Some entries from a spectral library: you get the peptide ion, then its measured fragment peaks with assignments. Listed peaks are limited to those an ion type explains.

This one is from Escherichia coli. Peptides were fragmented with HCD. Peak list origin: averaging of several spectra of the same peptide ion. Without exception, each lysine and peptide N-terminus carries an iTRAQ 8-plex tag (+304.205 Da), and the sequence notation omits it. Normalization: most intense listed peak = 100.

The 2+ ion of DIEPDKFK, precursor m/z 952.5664
305.211 20 intact tag
420.240 100 b1
451.319 30 y1
505.334 7 a2
533.326 23 b2
598.389 9 y2
621.891 7 y5^2
634.372 7 a3
662.369 46 b3
874.451 19 b5
943.557 5 p-H2O^2
1030.689 15 y3
1242.770 26 y5
1371.806 6 y6
1484.891 9 y7
Conf.: secure